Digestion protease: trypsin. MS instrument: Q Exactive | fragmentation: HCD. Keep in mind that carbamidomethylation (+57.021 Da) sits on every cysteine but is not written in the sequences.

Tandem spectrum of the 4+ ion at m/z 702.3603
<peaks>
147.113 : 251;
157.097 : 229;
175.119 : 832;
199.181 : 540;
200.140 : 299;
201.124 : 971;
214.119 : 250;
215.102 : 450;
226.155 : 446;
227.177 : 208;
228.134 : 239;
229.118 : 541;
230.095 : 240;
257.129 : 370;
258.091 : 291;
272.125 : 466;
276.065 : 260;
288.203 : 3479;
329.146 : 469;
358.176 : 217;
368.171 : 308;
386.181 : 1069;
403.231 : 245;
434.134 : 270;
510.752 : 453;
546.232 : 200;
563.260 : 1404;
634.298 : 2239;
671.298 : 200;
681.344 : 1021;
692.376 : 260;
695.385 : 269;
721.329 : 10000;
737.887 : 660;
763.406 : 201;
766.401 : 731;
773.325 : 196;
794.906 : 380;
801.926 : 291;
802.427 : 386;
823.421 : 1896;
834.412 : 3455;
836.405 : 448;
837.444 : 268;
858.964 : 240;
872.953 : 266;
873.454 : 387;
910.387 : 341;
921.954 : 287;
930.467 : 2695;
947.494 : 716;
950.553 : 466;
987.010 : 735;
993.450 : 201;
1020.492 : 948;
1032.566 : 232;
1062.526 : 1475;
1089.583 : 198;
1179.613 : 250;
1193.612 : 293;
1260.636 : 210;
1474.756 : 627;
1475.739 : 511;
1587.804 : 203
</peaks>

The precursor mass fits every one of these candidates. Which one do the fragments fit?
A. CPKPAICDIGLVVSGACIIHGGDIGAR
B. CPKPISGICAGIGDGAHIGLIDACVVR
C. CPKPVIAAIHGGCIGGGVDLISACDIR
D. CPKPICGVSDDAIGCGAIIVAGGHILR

C
b and y ions with a match: 3 for A, 4 for B, 22 for C and 4 for D.

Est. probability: 99%
Ions assigned: internal GV at 157.097; y1 at 175.119; internal LI-CO at 199.181; internal IS at 201.124; internal GGV at 214.119; internal VD at 215.102; internal PK at 226.155; internal LI at 227.177; internal IGG at 228.134; internal DL at 229.118; a2 at 230.095; b2 at 258.091; internal GVD at 272.125; internal CD at 276.065; y2 at 288.203; internal GGVD at 329.146; b3-H2O at 368.171; b3 at 386.181; y3 at 403.231; internal SACD at 434.134; y4-NH3 at 546.232; y4 at 563.260; y5 at 634.298; b13^2 at 681.344; b6 at 695.385; y6 at 721.329; b14^2 at 737.887; b15^2 at 766.401; b16^2 at 794.906; b17^2 at 823.421; y7 at 834.412; b18^2 at 872.953; b18^2 isotope at 873.454; b19-NH3^2 at 921.954; b19^2 at 930.467; y8 at 947.494; b9 at 950.553; b20^2 at 987.010; y9 at 1062.526; b14 at 1474.756